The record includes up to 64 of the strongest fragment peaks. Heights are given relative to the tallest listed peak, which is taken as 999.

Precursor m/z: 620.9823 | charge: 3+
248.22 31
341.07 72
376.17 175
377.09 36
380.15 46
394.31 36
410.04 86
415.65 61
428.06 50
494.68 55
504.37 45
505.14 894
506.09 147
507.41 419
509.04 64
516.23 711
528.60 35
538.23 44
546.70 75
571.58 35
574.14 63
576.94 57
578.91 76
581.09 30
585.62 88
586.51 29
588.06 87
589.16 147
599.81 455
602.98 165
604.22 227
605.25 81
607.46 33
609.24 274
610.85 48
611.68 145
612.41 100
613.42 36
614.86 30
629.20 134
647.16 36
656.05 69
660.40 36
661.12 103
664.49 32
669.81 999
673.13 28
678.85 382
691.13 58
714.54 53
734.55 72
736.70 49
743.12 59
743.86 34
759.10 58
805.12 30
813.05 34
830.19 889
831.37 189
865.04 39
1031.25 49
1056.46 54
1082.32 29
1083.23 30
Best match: [+229.1629]-NEDNGAPENSVEK[+229.1629] [0.99]
Formula: C71[13C]8H127N19[15N]2O30; Theoretical neutral mass: 1859.9267 Da; Precursor error: -0.9 ppm; Bond coverage: 7 of 12; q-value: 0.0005; Organism: Homo sapiens; Precursor neutral mass: 1859.925 Da; Order not fixed by the main ion series: N1-D3, N4-A6, P7-E8
Peak annotations:
376.17  y_1
377.09  y_1 isotope
415.65  b_6^2+
505.14  y_2
506.09  y_2 isotope
516.23  y_7^2+
528.60  b_8^2+
585.62  b_9^2+
588.06  b_3
604.22  y_3
605.25  y_3 isotope
629.20  b_10^2+
669.81  b_11-H2O^2+
678.85  b_11^2+
830.19  b_6
831.37  b_6 isotope
1056.46  b_8

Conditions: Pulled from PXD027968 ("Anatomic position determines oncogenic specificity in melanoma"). In terms of species, the sample is from Homo sapiens. Sample details: strain: WM3918; material: melanoma cells; genotype: CRKL overexpression; extract: anti-V5 immunoprecipitation; multiplexed groups: V5-tagged CRKL bait (6 replicates) and untagged CRKL control (5 replicates). The protease here was trypsin. Instrument used: Orbitrap Fusion Lumos. Fragmentation used: CID. Fragment masses are of low resolution, good to about 0.5 m/z.